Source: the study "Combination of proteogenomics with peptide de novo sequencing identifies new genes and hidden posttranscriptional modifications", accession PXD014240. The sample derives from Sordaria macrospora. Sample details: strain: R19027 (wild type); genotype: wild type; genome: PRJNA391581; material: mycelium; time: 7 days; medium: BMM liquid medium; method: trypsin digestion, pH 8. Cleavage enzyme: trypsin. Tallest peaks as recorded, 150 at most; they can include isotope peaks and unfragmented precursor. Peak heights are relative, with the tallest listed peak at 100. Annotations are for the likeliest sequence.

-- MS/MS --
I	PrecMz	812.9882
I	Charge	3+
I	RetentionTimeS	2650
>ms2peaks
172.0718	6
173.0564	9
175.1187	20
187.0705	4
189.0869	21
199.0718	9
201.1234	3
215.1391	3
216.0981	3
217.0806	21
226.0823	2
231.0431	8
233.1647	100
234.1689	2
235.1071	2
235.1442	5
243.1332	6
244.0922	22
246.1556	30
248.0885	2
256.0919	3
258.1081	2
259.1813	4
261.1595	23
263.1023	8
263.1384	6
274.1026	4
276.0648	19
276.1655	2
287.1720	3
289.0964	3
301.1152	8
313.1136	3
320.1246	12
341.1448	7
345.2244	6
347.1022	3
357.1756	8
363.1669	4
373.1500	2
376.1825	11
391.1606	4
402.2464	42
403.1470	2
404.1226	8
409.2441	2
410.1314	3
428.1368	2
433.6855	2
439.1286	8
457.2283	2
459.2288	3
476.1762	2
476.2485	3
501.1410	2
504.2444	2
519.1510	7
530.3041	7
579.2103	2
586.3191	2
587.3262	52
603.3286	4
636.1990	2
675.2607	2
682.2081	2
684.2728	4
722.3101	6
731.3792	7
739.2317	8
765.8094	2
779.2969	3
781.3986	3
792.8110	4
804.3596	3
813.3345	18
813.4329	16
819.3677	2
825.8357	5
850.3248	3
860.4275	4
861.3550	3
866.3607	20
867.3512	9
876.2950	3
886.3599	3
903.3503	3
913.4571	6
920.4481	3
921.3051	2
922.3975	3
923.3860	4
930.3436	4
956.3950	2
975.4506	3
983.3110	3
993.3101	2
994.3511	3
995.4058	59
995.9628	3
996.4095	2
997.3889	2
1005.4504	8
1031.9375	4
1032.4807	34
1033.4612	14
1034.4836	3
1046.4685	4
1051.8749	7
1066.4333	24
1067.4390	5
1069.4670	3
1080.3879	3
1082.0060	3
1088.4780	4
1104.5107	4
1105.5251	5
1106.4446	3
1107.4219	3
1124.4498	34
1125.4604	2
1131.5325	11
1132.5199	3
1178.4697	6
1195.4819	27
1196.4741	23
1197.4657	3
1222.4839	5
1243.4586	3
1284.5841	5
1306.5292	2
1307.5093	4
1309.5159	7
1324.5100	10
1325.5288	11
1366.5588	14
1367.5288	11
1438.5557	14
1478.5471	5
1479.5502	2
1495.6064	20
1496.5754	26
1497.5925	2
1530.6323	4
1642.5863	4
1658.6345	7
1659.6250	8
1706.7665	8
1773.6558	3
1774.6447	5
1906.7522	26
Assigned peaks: y1+ at 175.1187, y2+ at 246.1556, y3+ at 345.2244, y4+ at 402.2464, y5+ at 530.3041, y6+ at 587.3262, y7+ at 995.4058, y8+ at 1124.4498, y9+ at 1195.4819, y10+ at 1324.5100, y11+ at 1438.5557, y12+ at 1495.6064, y13+ at 1658.6345, y14+ at 1773.6558, b2+ at 261.1595, b3+ at 376.1825, b5+ at 504.2444, b7+ at 779.2969, y8-H2O+ at 1106.4446, y8-NH3+ at 1107.4219, y9-NH3+ at 1178.4697, y10-H2O+ at 1306.5292, y10-NH3+ at 1307.5093, y12-NH3+ at 1478.5471, y16-NH3++ at 994.3511, y18-NH3++ at 1080.3879, a2+ at 233.1647, a5+ at 476.2485, internal GN at 172.0718, internal DG at 173.0564, internal NE-CO at 216.0981, internal NE-H2O at 226.0823, internal FD-CO at 235.1071, internal NE at 244.0922, internal FD at 263.1023, internal C(cam)D at 276.0648, internal GAC(cam) at 289.0964, internal GNE at 301.1152, internal FDG at 320.1246, internal AC(cam)D at 347.1022, internal FDGA at 391.1606, internal DGAC(cam) at 404.1226, internal C(cam)DY at 439.1286, a2+ isotope at 234.1689, y7+ isotope at 996.4095, y8+ isotope at 1125.4604, y12-NH3+ isotope at 1479.5502, y13+ isotope at 1659.6250, y14+ isotope at 1774.6447
Likeliest peptide: LFDGAC(cam)DYGNEAEC(gsh)GQGVAR - 0.90
Formula: C97H145N29O39S3
Calculated mass: 2435.9417 Da
Mass error: +0.5 ppm
Backbone bonds with an ion: 17 of 19
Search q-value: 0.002
From protein: NADP-dependent oxidoreductase domain-containing protein (SMACR_04649, A0A8S8ZGR5)
Protein positions: 153-172
Residues the ladder does not order: L1-F2, G4-A5